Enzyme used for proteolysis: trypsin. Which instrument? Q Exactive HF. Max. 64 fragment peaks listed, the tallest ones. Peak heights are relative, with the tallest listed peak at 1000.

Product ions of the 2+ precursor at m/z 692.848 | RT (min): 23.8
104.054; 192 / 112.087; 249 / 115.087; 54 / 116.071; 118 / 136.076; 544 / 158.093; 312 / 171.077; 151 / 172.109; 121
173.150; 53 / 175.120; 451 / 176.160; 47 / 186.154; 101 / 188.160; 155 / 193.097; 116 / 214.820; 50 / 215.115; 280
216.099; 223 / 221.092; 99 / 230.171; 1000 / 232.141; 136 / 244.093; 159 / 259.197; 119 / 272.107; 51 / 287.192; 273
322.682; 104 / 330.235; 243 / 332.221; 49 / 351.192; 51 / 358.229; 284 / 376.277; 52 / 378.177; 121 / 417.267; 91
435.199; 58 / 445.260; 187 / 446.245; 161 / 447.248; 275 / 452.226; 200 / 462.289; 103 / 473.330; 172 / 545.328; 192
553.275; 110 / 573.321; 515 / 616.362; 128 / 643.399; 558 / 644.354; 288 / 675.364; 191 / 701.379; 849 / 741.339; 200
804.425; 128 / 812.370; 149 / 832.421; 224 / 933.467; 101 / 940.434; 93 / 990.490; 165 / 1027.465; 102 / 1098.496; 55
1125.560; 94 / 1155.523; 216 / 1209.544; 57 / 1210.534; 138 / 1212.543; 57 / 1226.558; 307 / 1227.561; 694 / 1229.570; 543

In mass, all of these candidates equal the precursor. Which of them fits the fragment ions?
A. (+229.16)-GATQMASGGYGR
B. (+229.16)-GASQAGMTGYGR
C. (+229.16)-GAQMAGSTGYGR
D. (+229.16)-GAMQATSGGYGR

(+229.16)-GASQAGMTGYGR, choice B.

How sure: 99%
What each peak is:
| m/z | ion |
|---|---|
| 175.120 | y1 |
| 232.141 | y2 |
| 452.226 | y4 |
| 553.275 | y5 |
| 741.339 | y7 |
| 812.370 | y8 |
| 940.434 | y9 |
| 1027.465 | y10 |
| 1098.496 | y11 |
| 287.192 | b1 |
| 358.229 | b2 |
| 445.260 | b3 |
| 573.321 | b4 |
| 644.354 | b5 |
| 701.379 | b6 |
| 832.421 | b7 |
| 933.467 | b8 |
| 990.490 | b9 |
| 158.093 | y1-NH3 |
| 215.115 | y2-NH3 |
| 378.177 | y3-NH3 |
| 435.199 | y4-NH3 |
| 259.197 | a1 |
| 330.235 | a2 |
| 417.267 | a3 |
| 545.328 | a4 |
| 616.362 | a5 |
| 804.425 | a7 |
| 193.097 | int GY-CO |
| 216.099 | int SQ |
| 221.092 | int GY |
| 104.054 | M immonium |
| 112.087 | R-NH3 immonium |
| 136.076 | Y immonium |
| 230.171 | cleaved tag |